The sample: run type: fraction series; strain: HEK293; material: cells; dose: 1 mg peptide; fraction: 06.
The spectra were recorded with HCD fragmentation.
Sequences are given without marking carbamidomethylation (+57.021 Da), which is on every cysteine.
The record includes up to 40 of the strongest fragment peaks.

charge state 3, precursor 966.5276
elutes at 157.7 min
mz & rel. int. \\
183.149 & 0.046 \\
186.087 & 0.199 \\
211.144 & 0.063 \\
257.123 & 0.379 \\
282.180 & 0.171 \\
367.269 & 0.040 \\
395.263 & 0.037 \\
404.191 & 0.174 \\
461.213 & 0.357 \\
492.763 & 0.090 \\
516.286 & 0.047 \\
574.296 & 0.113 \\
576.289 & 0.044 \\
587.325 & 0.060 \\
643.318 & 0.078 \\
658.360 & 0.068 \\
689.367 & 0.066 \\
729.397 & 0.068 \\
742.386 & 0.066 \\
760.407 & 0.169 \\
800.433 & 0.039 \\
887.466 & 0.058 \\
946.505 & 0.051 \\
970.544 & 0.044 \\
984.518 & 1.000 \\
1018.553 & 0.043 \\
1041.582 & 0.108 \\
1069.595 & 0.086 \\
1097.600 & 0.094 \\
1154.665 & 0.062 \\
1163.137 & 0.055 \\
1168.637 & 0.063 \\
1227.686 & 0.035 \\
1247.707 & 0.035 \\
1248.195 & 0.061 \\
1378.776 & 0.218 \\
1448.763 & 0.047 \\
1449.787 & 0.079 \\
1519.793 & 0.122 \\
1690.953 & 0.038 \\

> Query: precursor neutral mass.
M = (m/z − 1.00728) × 3 = 2896.561 Da.

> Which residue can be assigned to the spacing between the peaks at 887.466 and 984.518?
A difference of 97.052 is observed; it matches proline (P), residue mass 97.053.

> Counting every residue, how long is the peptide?
It contains 32 residues.

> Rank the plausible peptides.
[Carbamyl]-AAAFGLSVPNVHGALAPLAIPSAAAAAAAAGR
Confidence: 99%

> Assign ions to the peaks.
y6 516.286
y7 587.325
y8 658.360
y9 729.397
y10 800.433
y11 887.466
y12 984.518
y12++ 492.763
y13 1097.600
y14 1168.637
y16 1378.776
y20 1690.953
y24++ 1069.595
b2 186.087
b3 257.123
b4 404.191
b5 461.213
b6 574.296
b15 1448.763
b16 1519.793
b7-H2O 643.318
b8-H2O 742.386
PL-CO internal 183.149
PL internal 211.144
LAP internal 282.180
LAPL internal 395.263
PNVHGA internal 576.289

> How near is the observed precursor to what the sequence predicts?
The deviation from the calculated m/z of 966.5297 is -2.1 ppm.